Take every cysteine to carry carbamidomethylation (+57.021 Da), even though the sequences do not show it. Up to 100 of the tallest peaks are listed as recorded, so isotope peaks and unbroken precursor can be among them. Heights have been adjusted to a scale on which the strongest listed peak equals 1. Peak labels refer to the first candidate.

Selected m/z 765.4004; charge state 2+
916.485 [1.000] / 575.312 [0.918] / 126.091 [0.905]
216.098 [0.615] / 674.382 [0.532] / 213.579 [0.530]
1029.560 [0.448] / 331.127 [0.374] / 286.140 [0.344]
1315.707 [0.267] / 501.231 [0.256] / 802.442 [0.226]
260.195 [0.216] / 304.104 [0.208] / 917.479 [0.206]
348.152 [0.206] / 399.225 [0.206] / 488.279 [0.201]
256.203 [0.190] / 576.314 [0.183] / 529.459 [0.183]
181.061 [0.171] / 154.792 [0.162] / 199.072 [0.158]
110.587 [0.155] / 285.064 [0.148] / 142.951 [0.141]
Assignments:
126.091 → imm(K(ac)-NH3)
199.072 → b2-NH3
216.098 → b2
260.195 → y2
286.140 → DK(ac) internal
331.127 → b3
399.225 → DK(ac)L internal
488.279 → y4
501.231 → b4
575.312 → y5
576.314 → y5 iso1
674.382 → y6
802.442 → y7
916.485 → y8
1029.560 → y9
Peptide: SQDK(ac)LNQVSNNIK (99%)
Elemental formula: C63H108N20O24 | Monoisotopic mass: 1528.7845 Da | Error: +1.1 ppm | Bonds covered: 9 of 12 | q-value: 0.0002 | Protein match: Very-long-chain 3-oxoacyl-CoA reductase (Hsd17b12, O70503) | Residues: 83-95 | Taxon: Mus musculus | Stretches of unproven order: S1-Q2, I12-K13

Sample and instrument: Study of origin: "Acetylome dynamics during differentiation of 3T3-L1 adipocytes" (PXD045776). Origin (species): Mus musculus. Experimental condition: strain: 3T3-L1; material: differentiating adipocyte cells; extract: acetyl-lysine peptide immunoaffinity enrichment. Protein digestion was performed with trypsin. The spectra were recorded on Q Exactive HF.